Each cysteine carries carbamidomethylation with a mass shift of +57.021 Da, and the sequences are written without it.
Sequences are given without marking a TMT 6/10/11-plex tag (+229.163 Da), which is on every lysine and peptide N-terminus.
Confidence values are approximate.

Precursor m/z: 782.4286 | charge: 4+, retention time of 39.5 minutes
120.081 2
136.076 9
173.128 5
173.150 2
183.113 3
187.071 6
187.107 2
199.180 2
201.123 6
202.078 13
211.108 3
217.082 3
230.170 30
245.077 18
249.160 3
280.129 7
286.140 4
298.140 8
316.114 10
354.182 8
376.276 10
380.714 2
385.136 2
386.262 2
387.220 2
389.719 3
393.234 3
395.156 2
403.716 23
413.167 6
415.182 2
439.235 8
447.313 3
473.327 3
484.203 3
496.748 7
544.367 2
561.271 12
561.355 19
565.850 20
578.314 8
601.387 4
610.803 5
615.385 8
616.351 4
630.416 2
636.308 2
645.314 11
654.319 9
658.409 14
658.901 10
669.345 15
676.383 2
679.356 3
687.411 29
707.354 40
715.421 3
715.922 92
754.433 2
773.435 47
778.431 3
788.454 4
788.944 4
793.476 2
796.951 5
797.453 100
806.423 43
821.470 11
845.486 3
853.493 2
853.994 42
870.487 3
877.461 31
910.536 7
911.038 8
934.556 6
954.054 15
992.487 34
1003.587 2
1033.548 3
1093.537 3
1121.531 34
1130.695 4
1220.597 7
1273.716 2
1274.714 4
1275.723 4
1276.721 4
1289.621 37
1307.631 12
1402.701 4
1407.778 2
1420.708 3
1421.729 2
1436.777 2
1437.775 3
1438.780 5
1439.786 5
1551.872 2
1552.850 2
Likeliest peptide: YGQEVADEVSILYGGSVKPDNAK
Confidence in the match: 99%
PTMs: only the fixed ones | Monoisotopic mass: 3125.6853 Da | Error: -0.0 ppm | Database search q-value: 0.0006 | Observed mass: 3125.685 Da | Residues the ladder does not order: G2-Q3
Labelled peaks: 136.076 -> immonium Y, 173.128 -> internal-SI-CO, 183.113 -> internal-SI-H2O, 187.071 -> internal-AD, 187.107 -> internal-VS, 201.123 -> internal-SI, 217.082 -> internal-DE-CO, 230.170 -> whole tag, 245.077 -> internal-DE, 286.140 -> internal-VAD, 316.114 -> internal-ADE, 376.276 -> y1, 387.220 -> y5++, 393.234 -> b1, 415.182 -> internal-EVAD, 447.313 -> y2, 544.367 -> internal-SVK, 561.355 -> y3, 565.850 -> y6++, 578.314 -> b3, 601.387 -> internal-GSVK, 615.385 -> y7++, 658.901 -> y8++, 676.383 -> y4, 679.356 -> a4, 687.411 -> y9++, 707.354 -> b4, 715.922 -> y10++, 773.435 -> y5, 778.431 -> a5, 788.454 -> y11-H2O++, 788.944 -> y11-NH3++, 797.453 -> y11++, 806.423 -> b5, 845.486 -> y12-NH3++, 853.994 -> y12++, 877.461 -> b6, 910.536 -> y13++, 911.038 -> y13++ iso1, 954.054 -> y14++, 992.487 -> b7, 1003.587 -> y15++, 1093.537 -> a8, 1121.531 -> b8, 1130.695 -> y6, 1220.597 -> b9, 1289.621 -> b10-H2O, 1307.631 -> b10, 1402.701 -> b11-H2O, 1420.708 -> b11

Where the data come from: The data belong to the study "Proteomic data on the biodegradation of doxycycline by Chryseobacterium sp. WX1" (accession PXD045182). The sample was prepared from Chryseobacterium sp. P567. Conditions of this sample: strain: WX1; material: cells; time: 24 h; medium: doxycycline degradation medium. Digested with trypsin. Run on Orbitrap Exploris 480, fragmented with HCD.